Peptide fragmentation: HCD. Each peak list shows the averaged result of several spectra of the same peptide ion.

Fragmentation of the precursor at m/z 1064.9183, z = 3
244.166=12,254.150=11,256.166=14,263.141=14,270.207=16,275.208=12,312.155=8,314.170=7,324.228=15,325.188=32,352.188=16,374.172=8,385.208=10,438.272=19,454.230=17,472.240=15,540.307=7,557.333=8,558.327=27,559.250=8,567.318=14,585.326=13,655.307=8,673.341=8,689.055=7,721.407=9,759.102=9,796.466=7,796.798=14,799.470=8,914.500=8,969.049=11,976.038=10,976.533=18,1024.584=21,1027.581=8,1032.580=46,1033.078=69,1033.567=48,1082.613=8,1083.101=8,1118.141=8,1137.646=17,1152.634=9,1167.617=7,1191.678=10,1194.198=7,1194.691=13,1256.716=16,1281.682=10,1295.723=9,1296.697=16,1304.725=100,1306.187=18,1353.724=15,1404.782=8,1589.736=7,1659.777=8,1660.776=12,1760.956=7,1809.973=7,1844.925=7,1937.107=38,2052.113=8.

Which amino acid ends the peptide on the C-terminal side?
Lysine [K].

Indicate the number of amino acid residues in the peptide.
It has 29 residues.

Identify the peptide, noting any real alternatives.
{"AALESLPEFANLPVEELITKLDQLPADKK": 0.99}

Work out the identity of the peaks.
1304.725 -> y23 2+, 1937.107 -> y17, 325.188 -> internal NLP, 558.327 -> y5, 454.230 -> b5-H2O, 1137.646 -> y10-H2O, 1256.716 -> y11, 1353.724 -> b13, 472.240 -> b5, 567.318 -> b6-H2O, 256.166 -> b3, 585.326 -> b6, 275.208 -> y2, 969.049 -> y17 2+, 385.208 -> b4, 1191.678 -> y21 2+, 1295.723 -> y23-H2O 2+, 1027.581 -> y9, 914.500 -> y8, 1083.101 -> y19 2+ isotope, 374.172 -> internal PEF, 559.250 -> internal PEFAN, 1082.613 -> y19 2+, 1404.782 -> y25 2+, 1118.141 -> y20 2+, 557.333 -> a6, 799.470 -> y7, 314.170 -> internal ALE, 540.307 -> y5-H2O

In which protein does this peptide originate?
Superoxide dismutase [Mn] (sodA, P00448), residues 41 to 69.